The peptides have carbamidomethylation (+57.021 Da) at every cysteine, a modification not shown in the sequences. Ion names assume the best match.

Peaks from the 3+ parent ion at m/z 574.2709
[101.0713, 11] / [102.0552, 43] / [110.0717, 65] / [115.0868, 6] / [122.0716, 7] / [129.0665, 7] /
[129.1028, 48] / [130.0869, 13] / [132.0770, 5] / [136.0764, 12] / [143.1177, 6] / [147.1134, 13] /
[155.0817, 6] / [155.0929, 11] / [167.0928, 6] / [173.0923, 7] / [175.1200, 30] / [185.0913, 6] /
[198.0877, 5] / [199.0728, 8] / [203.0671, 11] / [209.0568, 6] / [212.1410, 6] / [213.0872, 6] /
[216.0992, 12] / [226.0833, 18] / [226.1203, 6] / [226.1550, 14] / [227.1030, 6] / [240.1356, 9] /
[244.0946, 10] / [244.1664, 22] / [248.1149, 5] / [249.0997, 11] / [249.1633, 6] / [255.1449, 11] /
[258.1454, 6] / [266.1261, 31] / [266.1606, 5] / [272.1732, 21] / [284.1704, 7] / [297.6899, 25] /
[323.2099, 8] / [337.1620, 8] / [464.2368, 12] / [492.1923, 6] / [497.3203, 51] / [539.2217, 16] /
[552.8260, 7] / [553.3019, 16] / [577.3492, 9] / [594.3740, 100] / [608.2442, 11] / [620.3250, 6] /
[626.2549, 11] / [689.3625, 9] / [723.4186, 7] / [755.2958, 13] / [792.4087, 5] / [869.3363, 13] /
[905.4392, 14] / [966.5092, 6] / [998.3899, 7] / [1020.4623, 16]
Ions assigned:
* 175.1200 = y1
* 272.1732 = y2
* 497.3203 = y4
* 249.1633 = y4 2+
* 594.3740 = y5
* 297.6899 = y5 2+
* 723.4186 = y6
* 966.5092 = y8
* 266.1261 = b2
* 337.1620 = b3
* 539.2217 = b5
* 626.2549 = b6
* 755.2958 = b7
* 869.3363 = b8
* 998.3899 = b9
* 255.1449 = y2-NH3
* 577.3492 = y5-NH3
* 248.1149 = b2-H2O
* 249.0997 = b2-NH3
* 608.2442 = b6-H2O
* 203.0671 = int. SD
* 216.0992 = int. EN-CO
* 226.0833 = int. EN-H2O
* 226.1550 = int. PK
* 227.1030 = int. EP
* 244.0946 = int. EN
* 323.2099 = int. PPK
* 101.0713 = Q immonium
* 102.0552 = E immonium
* 110.0717 = H immonium
Match: HQASDSENEEPPKPR (99%)
PTMs: none | Calculated mass: 1719.7812 Da | Precursor error: +5.6 ppm | Matched intensity: 64% | Backbone bonds with an ion: 11 of 14 | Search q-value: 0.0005 | Protein: Protein IWS1 homolog (IWS1, Q96ST2) | Taxon: Homo sapiens | Neutral mass: 1719.791 Da | Stretches of unproven order: H1-Q2, S4-D5, P12-K13

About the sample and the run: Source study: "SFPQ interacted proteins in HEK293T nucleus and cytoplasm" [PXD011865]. Taxon: Homo sapiens. Conditions of this sample: strain: HEK293T; material: cytoplasmic fraction; extract: anti-SFPQ immunoprecipitation. Digestion protease: trypsin. Mass spectrometer LTQ Orbitrap Elite, fragmentation HCD.